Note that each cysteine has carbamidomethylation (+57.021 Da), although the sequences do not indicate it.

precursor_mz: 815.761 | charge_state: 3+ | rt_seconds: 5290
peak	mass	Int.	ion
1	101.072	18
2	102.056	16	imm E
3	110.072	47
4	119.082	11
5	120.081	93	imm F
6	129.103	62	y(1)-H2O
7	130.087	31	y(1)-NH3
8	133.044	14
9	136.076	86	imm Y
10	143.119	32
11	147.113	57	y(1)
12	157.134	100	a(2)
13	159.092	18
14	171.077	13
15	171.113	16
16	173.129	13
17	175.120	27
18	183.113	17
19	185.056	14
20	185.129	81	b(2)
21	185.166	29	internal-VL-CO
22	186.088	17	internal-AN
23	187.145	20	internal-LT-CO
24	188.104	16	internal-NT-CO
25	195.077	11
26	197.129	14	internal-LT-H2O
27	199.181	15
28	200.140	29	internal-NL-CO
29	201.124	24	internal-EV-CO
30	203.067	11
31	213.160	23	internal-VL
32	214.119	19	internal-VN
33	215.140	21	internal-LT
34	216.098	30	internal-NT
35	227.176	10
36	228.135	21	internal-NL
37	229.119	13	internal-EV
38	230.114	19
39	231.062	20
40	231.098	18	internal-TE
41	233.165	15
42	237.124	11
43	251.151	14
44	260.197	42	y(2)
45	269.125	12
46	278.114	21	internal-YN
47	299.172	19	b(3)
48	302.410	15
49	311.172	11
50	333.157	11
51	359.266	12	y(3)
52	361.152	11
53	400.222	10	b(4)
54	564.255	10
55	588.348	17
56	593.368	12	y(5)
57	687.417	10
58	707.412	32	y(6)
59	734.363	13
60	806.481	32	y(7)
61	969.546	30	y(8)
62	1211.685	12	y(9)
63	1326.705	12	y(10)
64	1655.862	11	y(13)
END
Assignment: IANTYNLTEVDK(+114.04)YVNSFVLK
Confidence: firm, 99%
Alternative assignments: none
Modified residues: a diglycine remnant of ubiquitin on K12 | Elemental formula: C111H173N27O35 | Monoisotopic mass: 2444.2587 Da | Matched intensity: 69% | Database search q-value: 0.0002 | Source protein: Kelch-like protein 13 (KLHL13, Q9P2N7) | Position in protein: 202-221 | Organism: Homo sapiens | Observed mass: 2444.261 Da

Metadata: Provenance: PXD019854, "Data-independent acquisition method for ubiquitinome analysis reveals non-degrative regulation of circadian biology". The sample is from Homo sapiens. Conditions of this sample: strain: U2OS; material: cells; treatment: MG132 (proteasome inhibitor); dose: 10 µM; time: 4 h; medium: DMEM with 10% fetal bovine serum; extract: diGly (K-ε-GG) antibody enrichment; fraction: pool P1. Enzymatic digestion was performed using trypsin. The peptide ions were fragmented by HCD; the mass spectrometer was Q Exactive.